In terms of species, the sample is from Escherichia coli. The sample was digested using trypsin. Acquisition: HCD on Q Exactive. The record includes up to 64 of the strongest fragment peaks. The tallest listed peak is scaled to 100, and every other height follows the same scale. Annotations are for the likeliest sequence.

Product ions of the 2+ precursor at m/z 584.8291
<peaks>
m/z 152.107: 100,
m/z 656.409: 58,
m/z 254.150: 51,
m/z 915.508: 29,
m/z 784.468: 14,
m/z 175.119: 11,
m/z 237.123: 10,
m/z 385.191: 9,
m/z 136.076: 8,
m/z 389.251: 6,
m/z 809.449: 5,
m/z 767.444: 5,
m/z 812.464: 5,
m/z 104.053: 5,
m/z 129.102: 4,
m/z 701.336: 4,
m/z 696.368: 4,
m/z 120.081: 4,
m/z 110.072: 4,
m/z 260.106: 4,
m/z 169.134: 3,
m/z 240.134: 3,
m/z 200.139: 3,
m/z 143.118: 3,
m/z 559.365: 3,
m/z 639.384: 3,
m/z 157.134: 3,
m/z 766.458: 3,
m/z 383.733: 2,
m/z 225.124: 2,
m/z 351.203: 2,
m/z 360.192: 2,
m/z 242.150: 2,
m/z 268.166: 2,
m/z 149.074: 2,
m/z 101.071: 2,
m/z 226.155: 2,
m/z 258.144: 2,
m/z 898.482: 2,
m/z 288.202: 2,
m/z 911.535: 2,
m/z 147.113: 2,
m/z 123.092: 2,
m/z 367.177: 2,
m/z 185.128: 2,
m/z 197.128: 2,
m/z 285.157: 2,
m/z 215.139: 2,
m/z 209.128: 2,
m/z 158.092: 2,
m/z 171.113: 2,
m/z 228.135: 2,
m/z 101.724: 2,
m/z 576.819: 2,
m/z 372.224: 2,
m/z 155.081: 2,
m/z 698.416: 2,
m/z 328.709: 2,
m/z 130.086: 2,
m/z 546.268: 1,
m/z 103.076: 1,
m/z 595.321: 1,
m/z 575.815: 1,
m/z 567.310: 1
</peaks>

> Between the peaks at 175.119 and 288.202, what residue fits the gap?
Gap of 113.083 observed, consistent with residue mass 113.084 for leucine or isoleucine (L/I).

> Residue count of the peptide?
Length: 10 residues.

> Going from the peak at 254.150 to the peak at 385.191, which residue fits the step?
Difference 131.041, in line with methionine (M) (residue mass 131.040).

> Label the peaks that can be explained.
175.119 = y1, 288.202 = y2, 389.251 = y3, 656.409 = y6, 328.709 = y6++, 784.468 = y7, 915.508 = y8, 254.150 = b2, 385.191 = b3, 158.092 = y1-NH3, 372.224 = y3-NH3, 639.384 = y6-NH3, 766.458 = y7-H2O, 767.444 = y7-NH3, 383.733 = y7-H2O++, 898.482 = y8-NH3, 237.123 = b2-NH3, 367.177 = b3-H2O, 226.155 = a2, 143.118 = GI-CO internal, 155.081 = PG internal, 171.113 = GI internal, 197.128 = IT-H2O internal, 215.139 = IT internal, 260.106 = MQ internal, 268.166 = PGI internal, 101.071 = immonium Q, 104.053 = immonium M

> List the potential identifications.
GK[Crotonyl]MQPGITLR, firm, 99%

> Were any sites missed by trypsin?
Missed cleavages: none.

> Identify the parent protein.
Aconitate hydratase B (acnB, P36683), residues 538 to 547.

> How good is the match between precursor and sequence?
m/z calculated: 584.8290. Resulting error: +0.2 ppm.

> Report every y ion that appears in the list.
y1, y2, y3, y6, y7 and y8.